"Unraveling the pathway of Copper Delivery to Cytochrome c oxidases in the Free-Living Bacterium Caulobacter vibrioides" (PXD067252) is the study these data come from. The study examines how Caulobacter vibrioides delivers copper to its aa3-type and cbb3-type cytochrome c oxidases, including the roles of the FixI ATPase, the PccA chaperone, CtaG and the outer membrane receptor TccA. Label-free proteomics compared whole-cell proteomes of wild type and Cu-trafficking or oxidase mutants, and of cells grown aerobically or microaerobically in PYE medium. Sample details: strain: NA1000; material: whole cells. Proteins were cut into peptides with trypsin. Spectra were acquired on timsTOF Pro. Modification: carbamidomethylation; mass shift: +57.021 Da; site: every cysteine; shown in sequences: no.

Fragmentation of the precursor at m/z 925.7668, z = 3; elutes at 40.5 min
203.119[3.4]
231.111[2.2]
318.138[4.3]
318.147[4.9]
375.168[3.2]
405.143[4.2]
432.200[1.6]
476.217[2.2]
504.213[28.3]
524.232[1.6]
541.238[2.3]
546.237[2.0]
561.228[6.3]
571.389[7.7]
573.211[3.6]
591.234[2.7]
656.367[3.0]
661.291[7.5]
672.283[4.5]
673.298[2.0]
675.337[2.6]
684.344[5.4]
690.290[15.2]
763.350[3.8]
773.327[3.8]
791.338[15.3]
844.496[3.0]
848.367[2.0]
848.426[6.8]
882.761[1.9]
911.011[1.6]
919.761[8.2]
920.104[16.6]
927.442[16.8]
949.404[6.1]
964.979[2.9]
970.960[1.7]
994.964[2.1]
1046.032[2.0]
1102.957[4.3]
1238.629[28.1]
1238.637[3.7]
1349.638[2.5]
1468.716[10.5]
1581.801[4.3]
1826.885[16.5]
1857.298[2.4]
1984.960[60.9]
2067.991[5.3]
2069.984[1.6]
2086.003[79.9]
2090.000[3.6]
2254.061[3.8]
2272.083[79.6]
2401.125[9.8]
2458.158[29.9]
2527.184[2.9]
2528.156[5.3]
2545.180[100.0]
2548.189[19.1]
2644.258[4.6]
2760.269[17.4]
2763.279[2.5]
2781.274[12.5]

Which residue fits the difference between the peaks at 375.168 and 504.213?
Observed 129.045, residue mass 129.043, matched to glutamate (E).

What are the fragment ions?
203.119 [a2]; 318.147 [b3]; 375.168 [b4]; 476.217 [a5]; 504.213 [b5]; 571.389 [y5]; 672.283 [b6-H2O]; 675.337 [y12-H2O²⁺]; 684.344 [y12²⁺]; 690.290 [b6]; 773.327 [b7-H2O]; 791.338 [b7]; 844.496 [y8]; 848.367 [b8]; 848.426 [y15²⁺]; 919.761 [p-H2O³⁺]; 920.104 [p-NH3³⁺]; 949.404 [b9]; 1102.957 [b20²⁺]; 1238.629 [y11]; 1468.716 [y13]; 1581.801 [y14]; 1826.885 [y16]; 1984.960 [y18]; 2067.991 [y19-H2O]; 2086.003 [y19]; 2254.061 [y20-H2O]; 2272.083 [y20]; 2401.125 [y21]; 2458.158 [y22]; 2527.184 [y23-H2O]; 2528.156 [y23-NH3]; 2545.180 [y23]; 2644.258 [y24]

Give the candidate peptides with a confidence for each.
MVSGEWTGTMNLTEPHCGTDLGLLR
Estimated probability: 0.99

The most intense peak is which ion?
The signal at m/z 2545.180 corresponds to y23, namely the last 23 residues (SGEWTGTMNLTEPHCGTDLGLLR), charge 1+.

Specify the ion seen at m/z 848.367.
m/z 848.367 is identified as b8, representing the first 8 residues (MVSGEWTG), charge 1+.

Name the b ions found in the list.
b3, b4, b5, b6, b7, b8, b9 and b20.

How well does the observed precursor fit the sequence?
Referenced to the computed m/z of 925.7681, the error is -1.5 ppm.